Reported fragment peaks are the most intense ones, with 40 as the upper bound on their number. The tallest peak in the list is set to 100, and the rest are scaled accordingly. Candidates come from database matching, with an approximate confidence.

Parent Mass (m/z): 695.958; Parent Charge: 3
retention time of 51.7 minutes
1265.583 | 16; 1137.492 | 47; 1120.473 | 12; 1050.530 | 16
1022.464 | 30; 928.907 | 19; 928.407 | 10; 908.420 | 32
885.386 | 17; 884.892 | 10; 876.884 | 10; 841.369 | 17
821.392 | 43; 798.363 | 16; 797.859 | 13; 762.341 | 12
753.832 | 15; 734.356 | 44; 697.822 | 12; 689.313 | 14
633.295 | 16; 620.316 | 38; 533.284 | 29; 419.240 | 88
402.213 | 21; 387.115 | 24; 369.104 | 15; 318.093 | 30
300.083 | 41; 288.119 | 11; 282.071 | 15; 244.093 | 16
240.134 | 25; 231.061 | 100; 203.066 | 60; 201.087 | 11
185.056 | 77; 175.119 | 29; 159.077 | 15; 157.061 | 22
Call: DDSSSAEEKDNSSNSNPFR [99%]
Modified residues: none
Chemical formula: C81H124N26O39
Calculated mass: 2084.8519 Da
Matched intensity: 81%
Bonds covered: 16 of 18
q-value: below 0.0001
Neutral mass: 2084.852 Da
Assignments:
mz,ion
159.077,SA internal
175.119,y1+
201.087,AE internal
203.066,a2+
231.061,b2+
288.119,SAE internal
300.083,b3-H2O+
318.093,b3+
387.115,b4-H2O+
402.213,y3-NH3+
419.240,y3+
533.284,y4+
620.316,y5+
633.295,y11++
697.822,y12++
734.356,y6+
753.832,y13-NH3++
762.341,y13++
797.859,y14++
798.363,y14++ M+1
821.392,y7+
841.369,y15++
884.892,y16++
885.386,y16++ M+1
908.420,y8+
928.407,y17++
928.907,y17++ M+1
1022.464,y9+
1120.473,y10-NH3+
1137.492,y10+
1265.583,y11+

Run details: The material is from Glycine max. Digestion of the proteins employed trypsin. Measurements were performed with Q Exactive HF as the instrument.